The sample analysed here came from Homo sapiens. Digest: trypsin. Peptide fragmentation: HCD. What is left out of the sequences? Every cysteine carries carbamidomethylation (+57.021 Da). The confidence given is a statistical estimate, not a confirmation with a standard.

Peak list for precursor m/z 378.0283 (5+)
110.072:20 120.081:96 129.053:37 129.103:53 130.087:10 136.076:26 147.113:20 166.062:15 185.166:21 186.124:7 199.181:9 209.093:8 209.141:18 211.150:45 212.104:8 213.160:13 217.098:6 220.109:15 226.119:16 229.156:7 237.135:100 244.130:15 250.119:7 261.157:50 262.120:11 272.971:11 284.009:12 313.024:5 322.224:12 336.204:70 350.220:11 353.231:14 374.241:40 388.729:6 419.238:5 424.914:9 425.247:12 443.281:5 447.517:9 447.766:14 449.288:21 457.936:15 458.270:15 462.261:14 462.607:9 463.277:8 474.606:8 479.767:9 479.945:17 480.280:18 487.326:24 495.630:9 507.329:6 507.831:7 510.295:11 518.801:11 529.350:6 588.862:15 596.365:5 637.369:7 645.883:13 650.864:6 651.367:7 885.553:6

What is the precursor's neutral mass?
The value is 1885.105 Da, the product of (m/z − 1.00728) and 5.

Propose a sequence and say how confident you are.
VHVIFNYKGKNVLINK (99%)

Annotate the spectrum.
147.113 = y1; 261.157 = y2; 374.241 = y3; 487.326 = y4; 885.553 = y8; 443.281 = y8^2+; 507.329 = y9^2+; 588.862 = y10^2+; 645.883 = y11^2+; 479.945 = y12^3+; 237.135 = b2; 336.204 = b3; 449.288 = b4; 650.864 = b11^2+; 129.103 = y1-H2O; 130.087 = y1-NH3; 244.130 = y2-NH3; 637.369 = y11-NH3^2+; 209.141 = a2; 185.166 = internal-VI-CO; 186.124 = internal-KG; 213.160 = internal-VI; 262.120 = internal-FN; 350.220 = internal-HVI; 110.072 = imm H; 120.081 = imm F; 136.076 = imm Y; 480.280 = y12^3+ 13C; 507.831 = y9^2+ 13C; 651.367 = b11^2+ 13C

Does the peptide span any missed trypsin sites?
n = 2; after K8 and K10.

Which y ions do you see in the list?
y1, y2, y3, y4, y8, y9, y10, y11 and y12.